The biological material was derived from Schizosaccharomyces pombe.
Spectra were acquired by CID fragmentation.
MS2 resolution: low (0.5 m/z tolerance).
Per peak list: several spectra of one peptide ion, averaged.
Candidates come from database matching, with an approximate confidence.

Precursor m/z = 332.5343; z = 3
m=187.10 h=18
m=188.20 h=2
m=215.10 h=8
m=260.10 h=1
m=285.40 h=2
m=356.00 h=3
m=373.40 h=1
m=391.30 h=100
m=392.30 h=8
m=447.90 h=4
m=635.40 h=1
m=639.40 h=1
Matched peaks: 639.40 [y5], 356.00 [y6++ +A], 391.30 [y7++ +A], 447.90 [y8++ +I], 215.10 [b2 +TI], 187.10 [a2 or y3++]
Proposed peptide: TIAAEHIIK [very high, 99%]
Chemical formula: C45H78N12O13; Calculated mass: 994.5811 Da; Matched intensity: 90%; Protein: Negative cofactor 2 complex subunit beta (ncb2, O14348); Protein positions: 65-73; Species: Schizosaccharomyces pombe; Residues the ladder does not order: E5-K9